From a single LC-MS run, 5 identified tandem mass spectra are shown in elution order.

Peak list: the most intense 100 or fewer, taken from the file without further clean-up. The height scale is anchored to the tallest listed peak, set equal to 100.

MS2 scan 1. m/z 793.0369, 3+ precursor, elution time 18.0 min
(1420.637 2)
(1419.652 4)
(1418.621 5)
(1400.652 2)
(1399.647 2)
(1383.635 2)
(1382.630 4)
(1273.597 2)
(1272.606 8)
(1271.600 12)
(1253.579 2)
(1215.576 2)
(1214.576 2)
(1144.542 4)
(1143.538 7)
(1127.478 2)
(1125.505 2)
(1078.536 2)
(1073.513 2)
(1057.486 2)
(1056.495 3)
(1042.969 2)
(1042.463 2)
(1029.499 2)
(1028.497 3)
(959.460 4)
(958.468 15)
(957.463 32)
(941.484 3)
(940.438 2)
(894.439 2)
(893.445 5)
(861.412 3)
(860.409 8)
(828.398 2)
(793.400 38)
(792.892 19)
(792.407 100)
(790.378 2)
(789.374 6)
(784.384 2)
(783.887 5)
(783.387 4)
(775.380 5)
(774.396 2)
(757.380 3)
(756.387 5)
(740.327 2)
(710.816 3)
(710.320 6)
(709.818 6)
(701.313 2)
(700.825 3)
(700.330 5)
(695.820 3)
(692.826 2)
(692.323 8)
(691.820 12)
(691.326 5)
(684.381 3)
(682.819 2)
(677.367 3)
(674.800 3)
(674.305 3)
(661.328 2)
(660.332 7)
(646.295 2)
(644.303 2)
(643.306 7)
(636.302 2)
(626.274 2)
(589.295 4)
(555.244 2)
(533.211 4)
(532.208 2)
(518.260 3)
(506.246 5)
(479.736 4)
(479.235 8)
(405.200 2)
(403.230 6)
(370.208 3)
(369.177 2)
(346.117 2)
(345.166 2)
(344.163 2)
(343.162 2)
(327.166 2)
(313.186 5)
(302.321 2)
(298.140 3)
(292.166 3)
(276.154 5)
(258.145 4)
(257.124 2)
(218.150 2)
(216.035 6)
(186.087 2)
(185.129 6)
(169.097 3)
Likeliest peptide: YKGVVHC[Carbamidomethyl]TQC[Carbamidomethyl]NAPAEAADANAK selected as M+2, probability 0.99
Calculated mass: 2374.0794 Da | Explained intensity: 33%
Annotated peaks: y2 at 218.150; y4 at 403.230; y5 at 518.260; y6 at 589.295; y7 at 660.332; y8 at 789.374; y9 at 860.409; y10 at 957.463; y10 2+ at 479.235; y11 at 1028.497; y20 2+ at 1042.463; b2 at 292.166; b6 at 684.381; b9 at 1073.513; b11 2+ at 674.305; b12 at 1418.621; b12 2+ at 709.818; y7-NH3 at 643.306; y10-NH3 at 940.438; y11-NH3 2+ at 506.246; y12-NH3 at 1125.505; b9-NH3 at 1056.495; b12-NH3 2+ at 701.313; internal ANA at 257.124; internal PAE at 298.140; internal AEAA at 343.162; internal C[Carbamidomethyl]NA at 346.117; internal APAE at 369.177; internal PAEAAD at 555.244; y10 2+ isotope at 479.736; y7-NH3 isotope at 644.303; b12 2+ isotope at 710.320; b12 2+ 2nd isotope at 710.816; y8 isotope at 790.378; y9 isotope at 861.412; y10 isotope at 958.468; y11 isotope at 1029.499; y20 2+ isotope at 1042.969

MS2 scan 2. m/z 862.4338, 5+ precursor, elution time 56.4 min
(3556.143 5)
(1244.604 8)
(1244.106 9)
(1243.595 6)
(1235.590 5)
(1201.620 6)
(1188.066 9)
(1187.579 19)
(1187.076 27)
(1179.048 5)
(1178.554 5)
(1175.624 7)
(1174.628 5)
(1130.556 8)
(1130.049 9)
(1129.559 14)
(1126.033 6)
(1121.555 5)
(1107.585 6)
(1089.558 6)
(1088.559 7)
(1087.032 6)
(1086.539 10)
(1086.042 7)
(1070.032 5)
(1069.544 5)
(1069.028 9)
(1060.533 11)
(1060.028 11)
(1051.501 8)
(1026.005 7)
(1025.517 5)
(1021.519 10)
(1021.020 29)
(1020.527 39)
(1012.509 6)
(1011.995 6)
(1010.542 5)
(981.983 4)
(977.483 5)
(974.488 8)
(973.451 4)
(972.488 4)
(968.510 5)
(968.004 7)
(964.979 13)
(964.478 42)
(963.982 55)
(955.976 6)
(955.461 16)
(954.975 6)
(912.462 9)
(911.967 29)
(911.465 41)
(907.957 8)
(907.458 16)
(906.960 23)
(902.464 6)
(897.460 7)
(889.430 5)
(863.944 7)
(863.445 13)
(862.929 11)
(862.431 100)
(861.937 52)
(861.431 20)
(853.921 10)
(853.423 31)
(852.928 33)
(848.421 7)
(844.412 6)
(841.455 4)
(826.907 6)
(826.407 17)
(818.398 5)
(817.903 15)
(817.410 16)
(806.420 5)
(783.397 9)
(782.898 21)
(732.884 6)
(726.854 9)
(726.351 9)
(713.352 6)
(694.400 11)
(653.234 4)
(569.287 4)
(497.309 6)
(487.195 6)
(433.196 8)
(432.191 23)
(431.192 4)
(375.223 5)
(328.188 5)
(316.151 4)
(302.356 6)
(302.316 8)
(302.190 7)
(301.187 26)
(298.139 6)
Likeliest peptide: QGARPAIPAHYSSDLSAVIDSMLNSNFNSRPSAAELLNHR selected as M+1, probability 0.90
Calculated mass: 4306.1301 Da | Explained intensity: 59%
Annotated peaks: y9 at 1010.542; y10 at 1107.585; y13 2+ at 732.884; y14 2+ at 806.420; y16 2+ at 906.960; y17 2+ at 963.982; y18 2+ at 1020.527; y19 2+ at 1086.042; y20 2+ at 1129.559; y21 2+ at 1187.076; y22 2+ at 1243.595; b7 at 694.400; b14 2+ at 726.351; b15 2+ at 782.898; b16 2+ at 826.407; b18 2+ at 911.465; b19 2+ at 968.004; b20 2+ at 1025.517; b21 2+ at 1069.028; y17-H2O 2+ at 954.975; y17-NH3 2+ at 955.461; y18-NH3 2+ at 1011.995; y21-NH3 2+ at 1178.554; b16-H2O 2+ at 817.410; b17-H2O 2+ at 852.928; b18-H2O 2+ at 902.464; b21-H2O 2+ at 1060.028; b22-NH3 2+ at 1126.033; internal SDL-H2O at 298.139; internal SDL at 316.151; internal VID at 328.188; b14 2+ isotope at 726.854; b15 2+ isotope at 783.397; b16 2+ isotope at 826.907; b17-H2O 2+ isotope at 853.423; b17-H2O 2+ 2nd isotope at 853.921; y16 2+ isotope at 907.458; y16 2+ 2nd isotope at 907.957; b18 2+ isotope at 911.967; b18 2+ 2nd isotope at 912.462; y17 2+ isotope at 964.478; y17 2+ 2nd isotope at 964.979; b19 2+ isotope at 968.510; y18 2+ isotope at 1021.020; y18 2+ 2nd isotope at 1021.519; b21-H2O 2+ isotope at 1060.533; y19 2+ isotope at 1086.539; y19 2+ 2nd isotope at 1087.032; y21-NH3 2+ isotope at 1179.048; y21 2+ isotope at 1187.579; y22 2+ isotope at 1244.106; y22 2+ 2nd isotope at 1244.604

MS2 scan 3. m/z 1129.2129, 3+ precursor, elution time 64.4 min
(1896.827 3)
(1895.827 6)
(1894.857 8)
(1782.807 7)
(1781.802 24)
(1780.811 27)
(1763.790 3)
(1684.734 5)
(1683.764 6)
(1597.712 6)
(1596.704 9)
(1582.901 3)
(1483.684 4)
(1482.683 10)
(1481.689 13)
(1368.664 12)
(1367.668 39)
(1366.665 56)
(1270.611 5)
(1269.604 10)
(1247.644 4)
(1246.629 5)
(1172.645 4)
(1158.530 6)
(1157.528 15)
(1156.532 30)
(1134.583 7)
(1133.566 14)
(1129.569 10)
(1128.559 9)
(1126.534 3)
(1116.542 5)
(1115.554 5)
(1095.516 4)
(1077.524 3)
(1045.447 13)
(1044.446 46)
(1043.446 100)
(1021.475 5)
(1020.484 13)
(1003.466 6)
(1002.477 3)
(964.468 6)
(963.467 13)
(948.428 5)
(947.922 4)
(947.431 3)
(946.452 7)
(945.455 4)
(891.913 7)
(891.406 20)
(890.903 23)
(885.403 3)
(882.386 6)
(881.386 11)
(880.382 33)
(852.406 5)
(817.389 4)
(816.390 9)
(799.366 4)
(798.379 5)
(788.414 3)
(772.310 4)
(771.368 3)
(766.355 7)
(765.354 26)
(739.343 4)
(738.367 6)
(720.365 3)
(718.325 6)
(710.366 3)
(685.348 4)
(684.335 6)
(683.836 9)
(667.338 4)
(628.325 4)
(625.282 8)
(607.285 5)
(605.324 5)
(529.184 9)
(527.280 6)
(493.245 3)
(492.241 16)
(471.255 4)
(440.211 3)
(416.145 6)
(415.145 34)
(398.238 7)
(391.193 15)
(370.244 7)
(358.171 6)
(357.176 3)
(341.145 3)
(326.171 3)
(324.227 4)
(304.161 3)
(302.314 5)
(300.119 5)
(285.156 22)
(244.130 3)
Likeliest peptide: AVNIETGMFGIISGVNPSDDPLIYDC[Carbamidomethyl]LTSER selected as M+2, probability 0.95
Calculated mass: 3382.6061 Da | Explained intensity: 85%
Annotated peaks: y2 at 304.161; y3 at 391.193; y4 at 492.241; y5 at 605.324; y6 at 765.354; y7 at 880.382; y8 at 1043.446; y9 at 1156.532; y10 at 1269.604; y11 at 1366.665; y11 2+ at 683.836; y12 at 1481.689; y13 at 1596.704; y14 at 1683.764; y15 at 1780.811; y15 2+ at 890.903; y16 at 1894.857; b3 at 285.156; b4 at 398.238; b5 at 527.280; b6 at 628.325; b7 at 685.348; b8 at 816.390; b9 at 963.467; b10 at 1020.484; b11 at 1133.566; b12 at 1246.629; y15-NH3 at 1763.790; b7-H2O at 667.338; b8-H2O at 798.379; b8-NH3 at 799.366; b9-H2O at 945.455; b10-H2O at 1002.477; b10-NH3 at 1003.466; b11-H2O at 1115.554; b11-NH3 at 1116.542; a4 at 370.244; internal SGV at 244.130; internal PSD at 300.119; internal PLI at 324.227; internal DPL at 326.171; internal NIE at 357.176; internal SGVN at 358.171; internal PSDD at 415.145; internal PSDDPL at 625.282; internal PSDD isotope at 416.145; y4 isotope at 493.245; y11 2+ isotope at 684.335; y6 isotope at 766.355; b8 isotope at 817.389; y7 isotope at 881.386; y7 2nd isotope at 882.386; y15 2+ isotope at 891.406; y15 2+ 2nd isotope at 891.913; b9-H2O isotope at 946.452; b9 isotope at 964.468; y8 isotope at 1044.446; y8 2nd isotope at 1045.447; y9 isotope at 1157.528; y9 2nd isotope at 1158.530; y10 isotope at 1270.611; y11 isotope at 1367.668; y11 2nd isotope at 1368.664; y12 isotope at 1482.683; y12 2nd isotope at 1483.684; y13 isotope at 1597.712; y15 isotope at 1781.802; y15 2nd isotope at 1782.807

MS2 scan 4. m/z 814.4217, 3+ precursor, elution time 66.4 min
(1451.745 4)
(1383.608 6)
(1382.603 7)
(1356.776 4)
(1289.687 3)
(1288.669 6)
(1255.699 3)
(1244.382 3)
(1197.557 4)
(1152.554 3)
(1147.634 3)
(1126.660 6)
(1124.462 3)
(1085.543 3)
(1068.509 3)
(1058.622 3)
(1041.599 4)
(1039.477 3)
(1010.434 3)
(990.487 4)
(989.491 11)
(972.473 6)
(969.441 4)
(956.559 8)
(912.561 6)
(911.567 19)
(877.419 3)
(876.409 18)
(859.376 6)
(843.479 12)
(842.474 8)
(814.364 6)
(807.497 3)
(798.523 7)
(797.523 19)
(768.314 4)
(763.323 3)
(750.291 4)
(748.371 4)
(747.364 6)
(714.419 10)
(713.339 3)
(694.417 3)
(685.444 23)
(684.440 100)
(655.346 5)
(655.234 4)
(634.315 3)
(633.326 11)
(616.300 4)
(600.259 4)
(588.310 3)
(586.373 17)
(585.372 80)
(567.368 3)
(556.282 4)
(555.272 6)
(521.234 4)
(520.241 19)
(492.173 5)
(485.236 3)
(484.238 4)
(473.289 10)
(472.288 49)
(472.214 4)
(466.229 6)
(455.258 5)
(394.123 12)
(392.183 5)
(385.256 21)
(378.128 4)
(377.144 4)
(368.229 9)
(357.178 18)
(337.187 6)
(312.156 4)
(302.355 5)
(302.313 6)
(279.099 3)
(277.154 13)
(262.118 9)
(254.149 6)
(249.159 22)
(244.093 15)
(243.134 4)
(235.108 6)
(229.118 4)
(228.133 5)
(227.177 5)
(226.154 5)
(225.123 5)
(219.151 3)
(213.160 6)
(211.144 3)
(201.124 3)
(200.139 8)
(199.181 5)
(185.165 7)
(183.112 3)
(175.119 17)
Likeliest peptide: YIDQINELYDDFNIVLSPLR selected as M+1, probability 0.99
Calculated mass: 2439.2322 Da | Explained intensity: 74%
Annotated peaks: y1 at 175.119; y3 at 385.256; y4 at 472.288; y5 at 585.372; y6 at 684.440; y7 at 797.523; y8 at 911.567; y9 at 1058.622; y12 at 1451.745; b2 at 277.154; b3 at 392.183; b4 at 520.241; b5 at 633.326; b6 at 747.364; b7 at 876.409; b8 at 989.491; b9 at 1152.554; b11 at 1382.603; y3-NH3 at 368.229; y4-NH3 at 455.258; y4-NH3 2+ at 228.133; y9-NH3 at 1041.599; b5-NH3 at 616.300; b7-NH3 at 859.376; b8-NH3 at 972.473; a2 at 249.159; internal LS-H2O at 183.112; internal IV-CO at 185.165; internal LS at 201.124; internal PL at 211.144; internal IV at 213.160; internal EL-H2O at 225.123; internal ID at 229.118; internal EL at 243.134; internal DQ at 244.093; internal FN at 262.118; internal YD at 279.099; internal IDQ at 357.178; internal DFN at 377.144; internal DDF at 378.128; internal YDD at 394.123; internal QINE at 485.236; internal DDFN at 492.173; y4 isotope at 473.289; y5 isotope at 586.373; y6 isotope at 685.444; b6 isotope at 748.371; y7 isotope at 798.523; b7 isotope at 877.419; b8 isotope at 990.487; b11 isotope at 1383.608

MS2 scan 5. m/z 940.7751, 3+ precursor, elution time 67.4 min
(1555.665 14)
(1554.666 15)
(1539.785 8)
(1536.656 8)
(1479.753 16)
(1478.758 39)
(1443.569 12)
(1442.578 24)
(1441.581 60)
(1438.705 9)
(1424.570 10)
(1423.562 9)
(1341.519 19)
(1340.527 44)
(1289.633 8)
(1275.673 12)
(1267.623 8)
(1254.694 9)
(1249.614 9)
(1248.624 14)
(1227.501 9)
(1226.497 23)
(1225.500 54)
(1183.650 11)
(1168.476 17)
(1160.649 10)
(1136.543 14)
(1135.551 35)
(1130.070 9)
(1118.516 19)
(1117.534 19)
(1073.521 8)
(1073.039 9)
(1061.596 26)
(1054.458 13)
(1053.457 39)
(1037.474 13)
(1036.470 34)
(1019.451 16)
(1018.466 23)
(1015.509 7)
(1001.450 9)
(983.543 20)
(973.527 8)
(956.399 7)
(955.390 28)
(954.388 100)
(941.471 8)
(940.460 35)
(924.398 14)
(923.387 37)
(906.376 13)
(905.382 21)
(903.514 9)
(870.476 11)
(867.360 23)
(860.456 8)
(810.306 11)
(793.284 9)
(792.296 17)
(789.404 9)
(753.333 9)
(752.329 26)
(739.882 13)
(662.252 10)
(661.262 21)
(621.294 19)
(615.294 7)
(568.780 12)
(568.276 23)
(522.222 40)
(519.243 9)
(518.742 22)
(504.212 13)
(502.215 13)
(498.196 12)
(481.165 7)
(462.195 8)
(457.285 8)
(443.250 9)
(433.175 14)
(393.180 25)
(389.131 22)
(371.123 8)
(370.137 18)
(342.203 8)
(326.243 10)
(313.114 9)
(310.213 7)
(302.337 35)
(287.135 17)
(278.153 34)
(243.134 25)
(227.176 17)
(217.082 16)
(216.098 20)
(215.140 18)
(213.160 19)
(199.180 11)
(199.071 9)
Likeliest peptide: ESNGQYMILVLLTDGDVSNM[Oxidation]VEDMK selected as M+3, probability 0.90
Calculated mass: 2816.2918 Da | Explained intensity: 33%
Annotated peaks: y2 at 278.153; y3 at 393.180; y4 at 522.222; y5 at 621.294; b2 at 217.082; b7 at 810.306; b8 at 923.387; b9 at 1036.470; b10 at 1135.551; b11 at 1248.624; y4-H2O at 504.212; y7-NH3 2+ at 433.175; b2-H2O at 199.071; b3-H2O at 313.114; b4-H2O at 370.137; b4-NH3 at 371.123; b5-H2O at 498.196; b6-H2O at 661.262; b6-NH3 at 662.252; b7-H2O at 792.296; b7-NH3 at 793.284; b8-H2O at 905.382; b9-H2O at 1018.466; b9-NH3 at 1019.451; b10-H2O at 1117.534; b10-NH3 at 1118.516; internal ILV at 326.243; internal TDGD at 389.131; internal LLTD at 443.250; internal MILV at 457.285; b8 isotope at 924.398; b9 isotope at 1037.474

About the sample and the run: Sample species: Giardia duodenalis assemblage B. Sample conditions: strain: WBC6; material: trophozoites; genotype: wild type (untransfected); medium: modified TYI-S-33. Proteins were subjected to digestion with trypsin. Spectra were recorded on Q Exactive HF using HCD fragmentation.